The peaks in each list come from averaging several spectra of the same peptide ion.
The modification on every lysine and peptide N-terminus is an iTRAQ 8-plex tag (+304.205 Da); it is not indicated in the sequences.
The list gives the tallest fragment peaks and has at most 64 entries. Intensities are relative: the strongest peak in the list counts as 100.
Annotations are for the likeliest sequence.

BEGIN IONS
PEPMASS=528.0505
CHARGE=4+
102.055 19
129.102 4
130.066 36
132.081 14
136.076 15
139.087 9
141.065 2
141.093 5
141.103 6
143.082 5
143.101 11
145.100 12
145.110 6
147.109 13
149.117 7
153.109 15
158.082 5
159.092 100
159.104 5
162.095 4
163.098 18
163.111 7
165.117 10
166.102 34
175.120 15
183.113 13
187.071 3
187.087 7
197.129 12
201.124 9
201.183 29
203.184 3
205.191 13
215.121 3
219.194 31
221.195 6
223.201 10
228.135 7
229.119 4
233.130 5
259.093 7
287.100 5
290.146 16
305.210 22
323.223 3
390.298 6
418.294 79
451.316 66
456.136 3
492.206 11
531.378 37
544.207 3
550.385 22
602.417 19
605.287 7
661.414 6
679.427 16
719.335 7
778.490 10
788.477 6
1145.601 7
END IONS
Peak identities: y1 = 451.316; y2 = 550.385; y3 = 679.427; y4 = 778.490; b1 = 418.294; b2 = 531.378; b3 = 602.417; b5 = 788.477; b9 = 1145.601; y3-H2O = 661.414; a1 = 390.298; AA internal = 143.082; AD internal = 187.071; VE-CO internal = 201.124; VE internal = 229.119; DNG internal = 287.100; imm E = 102.055; imm W = 159.092; tag ion = 305.210
Rank 1: IIAADNGDAWVEVK
Confidence in the match: 99%
Molecular formula: C81[13C]14H153N23[15N]2O28
Calculated mass: 2108.1727 Da
Share of listed intensity explained: 49%
Bond coverage: 9 of 13
Taxon: Escherichia coli
Order not shown by the fragments: A4-D5, N6-A9

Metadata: Sampled organism(s): Escherichia coli. Note that fragmentation was by HCD.